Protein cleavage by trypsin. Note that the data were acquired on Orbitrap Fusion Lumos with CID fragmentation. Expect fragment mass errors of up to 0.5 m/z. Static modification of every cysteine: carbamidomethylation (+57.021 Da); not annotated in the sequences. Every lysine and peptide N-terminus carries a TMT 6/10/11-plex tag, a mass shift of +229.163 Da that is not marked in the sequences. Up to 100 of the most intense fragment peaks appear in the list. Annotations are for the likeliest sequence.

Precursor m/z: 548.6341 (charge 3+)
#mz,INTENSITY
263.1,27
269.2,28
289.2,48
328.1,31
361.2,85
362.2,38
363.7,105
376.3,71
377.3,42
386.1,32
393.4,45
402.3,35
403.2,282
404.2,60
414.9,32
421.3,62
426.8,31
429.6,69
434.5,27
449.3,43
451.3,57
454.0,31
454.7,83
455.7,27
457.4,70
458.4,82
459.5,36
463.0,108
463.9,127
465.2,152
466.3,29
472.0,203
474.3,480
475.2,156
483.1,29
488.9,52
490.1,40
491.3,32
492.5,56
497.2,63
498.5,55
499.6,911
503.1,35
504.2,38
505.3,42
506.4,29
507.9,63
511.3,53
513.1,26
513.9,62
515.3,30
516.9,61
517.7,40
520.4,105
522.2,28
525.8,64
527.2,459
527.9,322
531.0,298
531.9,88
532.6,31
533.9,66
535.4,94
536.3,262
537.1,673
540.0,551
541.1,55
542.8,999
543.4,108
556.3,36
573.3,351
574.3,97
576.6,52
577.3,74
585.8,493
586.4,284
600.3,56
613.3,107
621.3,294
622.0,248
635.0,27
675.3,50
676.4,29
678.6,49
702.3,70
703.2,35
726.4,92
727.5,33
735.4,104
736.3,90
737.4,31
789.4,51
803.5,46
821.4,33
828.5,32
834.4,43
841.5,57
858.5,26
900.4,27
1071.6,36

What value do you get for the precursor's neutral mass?
1642.880 Da, where the mass equals 3 times (m/z − 1.00728).

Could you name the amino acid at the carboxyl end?
Arginine (R)

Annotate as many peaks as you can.
542.8 [precursor-H2O+++]; 585.8 [b9++]; 474.3 [y4]; 527.2 [b8-H2O++]; 573.3 [y5]; 621.3 [b10++]; 403.2 [y3]; 536.3 [b8++]; 472.0 [b7++]; 475.2 [y4 isotope]; 463.0 [b7-H2O++]; 613.3 [b4]; 363.7 [b5++]; 735.4 [b12++]; 574.3 [y5 isotope]; 726.4 [b5]; 702.3 [y6]; 404.2 [y3 isotope]; 841.5 [b6]; 289.2 [y2]; 803.5 [y7]; 1071.6 [b8]; 703.2 [y6 isotope]; 727.5 [b5 isotope]

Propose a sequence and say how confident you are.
{"NVVALDTEVANNR": "99%"}

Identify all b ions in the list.
b4, b5, b6, b7, b8, b9, b10 and b12.